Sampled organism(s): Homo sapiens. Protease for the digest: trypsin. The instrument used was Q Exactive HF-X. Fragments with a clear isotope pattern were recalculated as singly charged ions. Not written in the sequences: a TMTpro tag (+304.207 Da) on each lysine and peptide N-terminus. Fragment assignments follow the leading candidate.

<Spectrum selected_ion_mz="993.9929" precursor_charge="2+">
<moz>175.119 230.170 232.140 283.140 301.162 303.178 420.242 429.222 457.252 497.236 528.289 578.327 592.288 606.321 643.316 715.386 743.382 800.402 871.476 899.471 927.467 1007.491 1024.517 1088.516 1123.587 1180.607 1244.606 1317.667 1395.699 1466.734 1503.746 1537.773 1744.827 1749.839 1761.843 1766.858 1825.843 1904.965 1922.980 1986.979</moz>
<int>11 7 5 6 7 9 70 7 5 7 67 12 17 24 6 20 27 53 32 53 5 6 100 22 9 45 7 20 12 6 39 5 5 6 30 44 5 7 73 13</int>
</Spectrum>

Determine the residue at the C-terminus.
It is arginine (R).

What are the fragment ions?
175.119 y1, 232.140 y2, 303.178 y3, 592.288 y6, 1088.516 y11, 1244.606 y13, 420.242 b1, 606.321 b2, 743.382 b3, 800.402 b4, 899.471 b5, 1395.699 b10, 1466.734 b11, 1537.773 b12, 457.252 y5-CH4SO, 528.289 y6-CH4SO, 643.316 y7-CH4SO, 927.467 y10-CH4SO, 1024.517 y11-CH4SO, 1123.587 y12-CH4SO, 1180.607 y13-CH4SO, 1317.667 y14-CH4SO, 1503.746 y15-CH4SO, 578.327 a2, 715.386 a3, 871.476 a5, 1986.979 p, 283.140 internal-PGQ, 497.236 internal-PGQVD

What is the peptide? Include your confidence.
DWHGVPGQVDAAM[Oxidation]AGR
ID confidence: 0.99
Also possible: n/a

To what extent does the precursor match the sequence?
Theoretical m/z = 993.9924, thus error = +0.5 ppm.

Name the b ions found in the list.
b1, b2, b3, b4, b5, b10, b11 and b12.

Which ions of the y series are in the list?
y1, y2, y3, y6, y11 and y13.